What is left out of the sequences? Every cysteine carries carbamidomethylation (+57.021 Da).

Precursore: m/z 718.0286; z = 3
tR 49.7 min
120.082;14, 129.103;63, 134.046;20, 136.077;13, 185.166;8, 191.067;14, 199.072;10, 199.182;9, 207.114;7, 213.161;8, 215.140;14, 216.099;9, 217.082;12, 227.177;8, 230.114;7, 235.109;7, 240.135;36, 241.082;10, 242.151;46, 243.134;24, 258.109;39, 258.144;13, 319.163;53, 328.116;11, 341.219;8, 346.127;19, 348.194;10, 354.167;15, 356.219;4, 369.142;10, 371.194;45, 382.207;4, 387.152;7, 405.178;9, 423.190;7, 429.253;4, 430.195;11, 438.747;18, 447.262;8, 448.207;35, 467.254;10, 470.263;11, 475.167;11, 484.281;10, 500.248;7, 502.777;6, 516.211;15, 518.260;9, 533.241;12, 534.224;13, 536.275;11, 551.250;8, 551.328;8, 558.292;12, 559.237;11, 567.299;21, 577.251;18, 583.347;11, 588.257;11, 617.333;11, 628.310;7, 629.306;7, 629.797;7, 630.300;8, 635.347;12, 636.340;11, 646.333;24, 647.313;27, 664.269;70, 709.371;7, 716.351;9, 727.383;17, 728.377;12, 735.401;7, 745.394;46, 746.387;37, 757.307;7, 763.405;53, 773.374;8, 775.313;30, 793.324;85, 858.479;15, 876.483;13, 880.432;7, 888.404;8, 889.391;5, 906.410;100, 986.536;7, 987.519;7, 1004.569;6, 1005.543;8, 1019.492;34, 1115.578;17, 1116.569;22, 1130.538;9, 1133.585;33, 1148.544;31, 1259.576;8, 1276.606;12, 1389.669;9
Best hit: QSTSFLVLQEILESEEKGD
Confidence: confident
Other contenders: -
Modified residues: none
Molecular formula: C93H150N22O36
Error: +2.6 ppm
Matched intensity: 77%
Bond coverage: 14 of 18
Protein: PDZ and LIM domain protein 1 (PDLIM1, O00151)
Neutral mass: 2151.064 Da
Annotated peaks: F immonium = 120.082 | y_1 = 134.046 | int LV-CO = 185.166 | y_2 = 191.067 | b_2-NH3 = 199.072 | int IL-CO = 199.182 | int SF-CO = 207.114 | int LV = 213.161 | int EI-CO = 215.140 | b_2 = 216.099 | int ES = 217.082 | int IL = 227.177 | int QE-CO = 230.114 | int SF = 235.109 | int EK-H2O = 240.135 | int LQ = 242.151 | int EI = 243.134 | int QE = 258.109 | int EK = 258.144 | y_3 = 319.163 | int ESE-H2O = 328.116 | int VLQ = 341.219 | int ESE = 346.127 | int SFL = 348.194 | int EIL = 356.219 | int LQE = 371.194 | b_4-NH3 = 387.152 | int STSF = 423.190 | y_4-H2O = 430.195 | int SFLV = 447.262 | y_4 = 448.207 | int VLQE = 470.263 | int ESEE = 475.167 | int LQEI = 484.281 | b_5-H2O = 533.241 | b_5-NH3 = 534.224 | b_5 = 551.250 | y_5-H2O = 559.237 | y_5 = 577.251 | y_11-H2O++ = 629.797 | y_11-NH3++ = 630.300 | b_6-H2O = 646.333 | b_6-NH3 = 647.313 | y_6 = 664.269 | b_7-H2O = 745.394 | b_7-NH3 = 746.387 | b_7 = 763.405 | y_7-H2O = 775.313 | y_7 = 793.324 | b_8-H2O = 858.479 | b_8 = 876.483 | y_8-H2O = 888.404 | y_8-NH3 = 889.391 | y_8 = 906.410 | b_9-H2O = 986.536 | b_9-NH3 = 987.519 | y_9 = 1019.492 | b_10-H2O = 1115.578 | b_10-NH3 = 1116.569 | y_10-H2O = 1130.538 | b_10 = 1133.585 | y_10 = 1148.544 | y_11-NH3 = 1259.576 | y_11 = 1276.606 | y_12 = 1389.669

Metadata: Material from Homo sapiens was analysed. Dissociation method: HCD.